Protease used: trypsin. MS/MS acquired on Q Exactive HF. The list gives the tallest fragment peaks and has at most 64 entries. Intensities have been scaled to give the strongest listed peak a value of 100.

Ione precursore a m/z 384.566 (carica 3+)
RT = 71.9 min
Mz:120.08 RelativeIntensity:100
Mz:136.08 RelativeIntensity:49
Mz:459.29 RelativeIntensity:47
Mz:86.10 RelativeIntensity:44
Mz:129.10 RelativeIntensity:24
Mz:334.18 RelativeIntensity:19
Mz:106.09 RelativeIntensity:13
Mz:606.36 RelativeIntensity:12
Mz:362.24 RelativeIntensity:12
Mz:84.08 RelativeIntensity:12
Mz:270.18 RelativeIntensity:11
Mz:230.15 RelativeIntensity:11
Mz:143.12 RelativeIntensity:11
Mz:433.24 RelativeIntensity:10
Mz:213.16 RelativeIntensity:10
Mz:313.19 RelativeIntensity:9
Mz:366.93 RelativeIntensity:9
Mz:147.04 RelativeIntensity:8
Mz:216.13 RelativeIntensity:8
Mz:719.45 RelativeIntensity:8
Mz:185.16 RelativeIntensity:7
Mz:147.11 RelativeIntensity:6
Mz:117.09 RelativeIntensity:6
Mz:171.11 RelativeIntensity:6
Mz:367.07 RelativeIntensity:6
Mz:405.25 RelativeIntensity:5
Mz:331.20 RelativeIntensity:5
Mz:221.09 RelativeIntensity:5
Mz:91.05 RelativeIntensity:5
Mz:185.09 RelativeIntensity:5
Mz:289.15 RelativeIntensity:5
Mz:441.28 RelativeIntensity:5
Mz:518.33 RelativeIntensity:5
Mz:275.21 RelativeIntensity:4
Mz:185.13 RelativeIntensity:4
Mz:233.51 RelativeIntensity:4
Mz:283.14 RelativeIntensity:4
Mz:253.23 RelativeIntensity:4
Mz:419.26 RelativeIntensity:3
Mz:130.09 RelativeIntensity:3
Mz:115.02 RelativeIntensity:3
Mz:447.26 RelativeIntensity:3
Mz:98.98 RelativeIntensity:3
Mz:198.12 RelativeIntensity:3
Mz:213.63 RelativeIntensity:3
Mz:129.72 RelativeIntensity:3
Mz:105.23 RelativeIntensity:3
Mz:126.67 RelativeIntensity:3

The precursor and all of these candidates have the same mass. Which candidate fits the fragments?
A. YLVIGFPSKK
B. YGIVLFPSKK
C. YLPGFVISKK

B
Series b and y, matched ions: 6 for A, 10 for B and 3 for C.

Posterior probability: 99%
Labelled peaks:
84.08	imm. K-NH3
86.10	imm. L/I
120.08	imm. F
129.10	y1-H2O+
130.09	y1-NH3+
136.08	imm. Y
143.12	internal-GI-CO
147.11	y1+
171.11	internal-GI
185.09	internal-PS
185.16	internal-IV-CO
198.12	internal-SK-H2O
213.16	internal-IV
216.13	internal-SK
221.09	b2+
230.15	y4++
270.18	internal-GIV
275.21	y2+
313.19	internal-PSK
334.18	b3+
362.24	y3+
405.25	a4+
433.24	b4+
441.28	y4-H2O+
459.29	y4+
606.36	y5+
719.45	y6+